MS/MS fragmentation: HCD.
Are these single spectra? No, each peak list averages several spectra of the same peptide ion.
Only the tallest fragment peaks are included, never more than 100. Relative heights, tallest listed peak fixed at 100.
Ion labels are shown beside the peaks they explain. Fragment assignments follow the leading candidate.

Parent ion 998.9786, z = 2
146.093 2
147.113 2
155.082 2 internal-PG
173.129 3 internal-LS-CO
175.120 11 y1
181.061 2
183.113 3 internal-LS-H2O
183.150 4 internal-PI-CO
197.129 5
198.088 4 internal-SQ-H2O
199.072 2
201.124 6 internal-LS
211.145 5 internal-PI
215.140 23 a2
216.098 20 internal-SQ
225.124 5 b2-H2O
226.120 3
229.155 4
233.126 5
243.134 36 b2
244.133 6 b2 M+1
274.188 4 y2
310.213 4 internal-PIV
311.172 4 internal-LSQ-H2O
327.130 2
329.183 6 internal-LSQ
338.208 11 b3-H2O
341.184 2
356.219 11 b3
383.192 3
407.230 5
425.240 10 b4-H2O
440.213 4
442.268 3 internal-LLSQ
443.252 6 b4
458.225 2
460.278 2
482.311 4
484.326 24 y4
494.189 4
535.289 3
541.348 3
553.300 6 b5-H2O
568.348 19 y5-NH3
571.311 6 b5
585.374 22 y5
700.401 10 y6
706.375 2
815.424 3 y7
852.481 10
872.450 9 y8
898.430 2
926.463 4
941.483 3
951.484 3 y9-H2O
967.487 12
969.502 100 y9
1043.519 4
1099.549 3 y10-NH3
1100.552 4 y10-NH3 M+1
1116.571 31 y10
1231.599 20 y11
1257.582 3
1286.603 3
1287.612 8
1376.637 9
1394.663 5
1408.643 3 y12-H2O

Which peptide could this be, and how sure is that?
ELLSQY[Dioxidation]DFPGDDTPIVR
Estimated confidence: secure, 99%

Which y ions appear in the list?
y1, y2, y4, y5, y6, y7, y8, y9, y10 and y11.

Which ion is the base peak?
The peak at m/z 969.502 belongs to y9, i.e. the last 9 residues (PGDDTPIVR), charge 1+.

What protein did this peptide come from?
Elongation factor Tu 2 (tufB, P0CE48), residues 156 to 172; the same sequence is also encoded elsewhere (other genes: 1).